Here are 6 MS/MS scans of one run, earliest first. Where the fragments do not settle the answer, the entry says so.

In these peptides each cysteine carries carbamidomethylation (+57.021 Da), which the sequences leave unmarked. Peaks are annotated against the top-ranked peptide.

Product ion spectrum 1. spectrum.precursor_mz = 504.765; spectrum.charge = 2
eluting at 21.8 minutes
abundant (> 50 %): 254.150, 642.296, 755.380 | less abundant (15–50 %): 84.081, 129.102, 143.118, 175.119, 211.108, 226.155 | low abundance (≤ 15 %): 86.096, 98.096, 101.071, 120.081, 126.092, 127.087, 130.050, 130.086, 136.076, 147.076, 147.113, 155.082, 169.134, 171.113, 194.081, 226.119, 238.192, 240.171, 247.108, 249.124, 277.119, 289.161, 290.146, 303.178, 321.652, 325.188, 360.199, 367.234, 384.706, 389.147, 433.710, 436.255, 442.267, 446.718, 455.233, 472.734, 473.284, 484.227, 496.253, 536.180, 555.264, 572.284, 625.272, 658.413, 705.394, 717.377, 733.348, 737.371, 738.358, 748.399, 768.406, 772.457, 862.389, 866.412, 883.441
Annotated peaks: 86.096 Imm-L/I, 98.096 a1, 101.071 Imm-Q, 126.092 b1, 175.119 y1, 226.155 a2, 254.150 b2, 290.146 y2, 321.652 y6^2+, 360.199 b7^2+, 367.234 b3, 433.710 y8-NH3^2+, 436.255 b4-H2O, 484.227 y4, 496.253 parent-NH3^2+, 555.264 y5, 625.272 y6-NH3, 642.296 y6, 737.371 y7-H2O, 738.358 y7-NH3, 755.380 y7, 866.412 y8-NH3, 883.441 y8
Sequence: (+26)-VQISAGHDR
Chance of being right: 0.85
Share of listed intensity explained: 60%
Bond coverage: 7 of 8
Residues whose order the peaks leave open: G6-H7

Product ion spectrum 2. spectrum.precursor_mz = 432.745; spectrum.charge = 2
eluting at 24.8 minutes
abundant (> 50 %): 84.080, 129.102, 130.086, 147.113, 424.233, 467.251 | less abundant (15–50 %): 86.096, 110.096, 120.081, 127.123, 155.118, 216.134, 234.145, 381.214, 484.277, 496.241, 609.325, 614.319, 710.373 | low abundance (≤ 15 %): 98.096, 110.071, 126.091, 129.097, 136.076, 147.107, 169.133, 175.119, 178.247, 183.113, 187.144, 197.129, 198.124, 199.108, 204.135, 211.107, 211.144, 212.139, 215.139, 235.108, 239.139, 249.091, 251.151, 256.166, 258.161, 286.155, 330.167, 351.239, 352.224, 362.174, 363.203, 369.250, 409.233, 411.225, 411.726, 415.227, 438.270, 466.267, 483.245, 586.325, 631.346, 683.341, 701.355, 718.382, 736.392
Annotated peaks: 84.080 Imm-K-NH3, 86.096 Imm-L/I, 120.081 Imm-F, 127.123 a1, 129.102 y1-H2O, 130.086 y1-NH3, 147.113 y1, 155.118 b1, 187.144 internal TI-CO, 197.129 internal TI-H2O, 215.139 internal TI, 216.134 y2-H2O, 234.145 y2, 235.108 internal FS, 239.139 b2-NH3, 256.166 b2, 330.167 internal TID, 351.239 b3-H2O, 352.224 b3-NH3, 363.203 y3-H2O, 369.250 b3, 381.214 y3, 424.233 parent-NH3^2+, 466.267 b4-H2O, 467.251 b4-NH3, 484.277 b4, 496.241 y4, 609.325 y5, 614.319 b5-NH3, 631.346 b5, 701.355 b6-NH3, 710.373 y6, 718.382 b6
Sequence: (+26)-KTIDFSK
Chance of being right: 0.90
Share of listed intensity explained: 80%
Bond coverage: 6 of 6
Residues whose order the peaks leave open: none

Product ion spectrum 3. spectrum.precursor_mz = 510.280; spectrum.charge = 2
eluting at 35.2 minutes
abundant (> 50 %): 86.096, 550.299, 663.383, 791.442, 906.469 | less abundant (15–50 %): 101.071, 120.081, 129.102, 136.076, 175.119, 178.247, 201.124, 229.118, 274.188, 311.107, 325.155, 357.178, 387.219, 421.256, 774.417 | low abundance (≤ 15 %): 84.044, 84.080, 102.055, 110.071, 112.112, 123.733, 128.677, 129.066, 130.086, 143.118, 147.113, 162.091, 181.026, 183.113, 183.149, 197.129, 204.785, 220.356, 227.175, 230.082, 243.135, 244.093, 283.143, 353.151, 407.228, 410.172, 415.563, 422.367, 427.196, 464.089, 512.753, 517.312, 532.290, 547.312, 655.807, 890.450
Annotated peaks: no ion series assigned
Sequence: no peptide assigned

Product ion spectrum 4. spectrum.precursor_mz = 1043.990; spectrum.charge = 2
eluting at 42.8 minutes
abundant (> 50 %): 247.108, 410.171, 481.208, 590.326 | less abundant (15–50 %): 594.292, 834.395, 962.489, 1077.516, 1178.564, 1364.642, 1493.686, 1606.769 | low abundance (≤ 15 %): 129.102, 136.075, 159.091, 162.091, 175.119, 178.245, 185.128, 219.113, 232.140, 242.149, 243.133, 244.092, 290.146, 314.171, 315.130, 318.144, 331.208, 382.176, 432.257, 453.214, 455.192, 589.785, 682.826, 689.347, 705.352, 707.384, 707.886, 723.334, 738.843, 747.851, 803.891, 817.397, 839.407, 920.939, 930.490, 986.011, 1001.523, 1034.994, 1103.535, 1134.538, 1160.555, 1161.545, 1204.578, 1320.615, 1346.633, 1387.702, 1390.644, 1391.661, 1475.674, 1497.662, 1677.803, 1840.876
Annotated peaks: 136.075 Imm-Y, 159.091 Imm-W, 162.091 a1, 175.119 y1, 185.128 internal AL, 219.113 a2, 232.140 y2, 243.133 internal LE, 247.108 b2, 314.171 internal ALE, 331.208 y3, 382.176 a3, 410.171 b3, 432.257 y4, 453.214 a4, 481.208 b4, 589.785 y11^2+, 590.326 y6, 594.292 b5, 682.826 y12^2+, 705.352 y7, 723.334 b6, 803.891 y14^2+, 834.395 y8, 839.407 y15^2+, 920.939 y16^2+, 962.489 y9, 1077.516 y10, 1160.555 y11-H2O, 1161.545 y11-NH3, 1178.564 y11, 1346.633 y12-H2O, 1364.642 y12, 1475.674 y13-H2O, 1493.686 y13, 1497.662 b12, 1606.769 y14, 1677.803 y15, 1840.876 y16
Sequence: (+26)-YGYALEWTDKEDGTTVGR
Chance of being right: 0.90
Share of listed intensity explained: 90%
Bond coverage: 15 of 17
Residues whose order the peaks leave open: Y1-G2, G13-T14

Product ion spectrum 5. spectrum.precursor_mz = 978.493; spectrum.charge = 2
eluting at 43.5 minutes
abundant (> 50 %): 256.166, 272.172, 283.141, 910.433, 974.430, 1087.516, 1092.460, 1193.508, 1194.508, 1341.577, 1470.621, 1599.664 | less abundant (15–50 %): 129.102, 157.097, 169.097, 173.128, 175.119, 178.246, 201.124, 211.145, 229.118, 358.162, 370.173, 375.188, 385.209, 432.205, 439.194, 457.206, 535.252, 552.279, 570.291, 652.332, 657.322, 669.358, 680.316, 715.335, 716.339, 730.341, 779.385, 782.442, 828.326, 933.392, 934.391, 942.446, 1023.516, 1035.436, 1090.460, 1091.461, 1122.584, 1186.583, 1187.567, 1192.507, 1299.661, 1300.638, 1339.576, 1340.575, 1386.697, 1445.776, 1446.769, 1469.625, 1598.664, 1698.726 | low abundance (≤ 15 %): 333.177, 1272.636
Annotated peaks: 129.102 y1-H2O, 173.128 a2, 201.124 b2, 333.177 y3, 535.252 y9-H2O^2+, 552.279 b6-H2O, 570.291 b6, 657.322 b7, 730.341 y6, 910.433 y8-CH4SO, 974.430 y8, 1023.516 y9-CH4SO, 1087.516 y9, 1122.584 y10-CH4SO, 1186.583 y10, 1299.661 y11, 1386.697 y12
Sequence: TVPANSSIVLPM(ox)SFYADK
Chance of being right: 0.85
Share of listed intensity explained: 28%
Bond coverage: 8 of 17
Residues whose order the peaks leave open: T1-V2, P3-S6, P11-M12, S13-Y15, A16-K18

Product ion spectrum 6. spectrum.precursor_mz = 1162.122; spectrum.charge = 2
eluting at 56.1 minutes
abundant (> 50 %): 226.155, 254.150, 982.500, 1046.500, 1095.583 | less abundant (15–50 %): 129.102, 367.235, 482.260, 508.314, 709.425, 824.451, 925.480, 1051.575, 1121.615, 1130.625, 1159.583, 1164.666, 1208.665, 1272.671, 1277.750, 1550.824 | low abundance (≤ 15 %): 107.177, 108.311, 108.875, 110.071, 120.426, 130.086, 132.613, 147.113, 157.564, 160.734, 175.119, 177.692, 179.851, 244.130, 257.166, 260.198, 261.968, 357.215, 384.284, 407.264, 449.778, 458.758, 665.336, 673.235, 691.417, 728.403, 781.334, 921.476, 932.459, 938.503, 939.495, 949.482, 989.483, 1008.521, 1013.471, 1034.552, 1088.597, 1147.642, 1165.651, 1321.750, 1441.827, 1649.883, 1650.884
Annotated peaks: 129.102 y1-H2O, 130.086 y1-NH3, 147.113 y1, 226.155 a2, 244.130 internal DK, 254.150 b2, 260.198 y2, 357.215 internal LDK, 367.235 b3, 407.264 y3, 482.260 b4, 508.314 y4, 691.417 b6-H2O, 709.425 b6, 728.403 y6, 824.451 b7, 921.476 b8-NH3, 925.480 y9-CH4SO, 932.459 y8, 938.503 b8, 982.500 y10-CH4SO, 989.483 y9, 1034.552 b9-NH3, 1046.500 y10, 1051.575 b9, 1095.583 y11-CH4SO, 1147.642 b10-NH3, 1159.583 y11, 1164.666 b10, 1208.665 y12-CH4SO, 1272.671 y12, 1277.750 b11, 1321.750 y13-CH4SO, 1550.824 y15-CH4SO, 1649.883 y16-CH4SO, 1650.884 y16-CH4SO isotope
Sequence: (+26)-NLLDKVDNLIIGGGM(ox)GYTFIK
Chance of being right: 0.85
Share of listed intensity explained: 78%
Bond coverage: 16 of 20
Residues whose order the peaks leave open: N1-L2, K5-V6, G14-M15, G16-Y17

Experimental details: Sampled organism(s): Prevotella intermedia ATCC 25611 = DSM 20706. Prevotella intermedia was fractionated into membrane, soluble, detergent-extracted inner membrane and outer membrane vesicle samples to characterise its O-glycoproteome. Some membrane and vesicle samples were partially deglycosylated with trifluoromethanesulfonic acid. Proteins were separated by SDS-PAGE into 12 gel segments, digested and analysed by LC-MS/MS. Recorded for this sample: strain: ATCC 25611. Enzyme used for proteolysis: trypsin. The mass spectrometer was Orbitrap Fusion Lumos.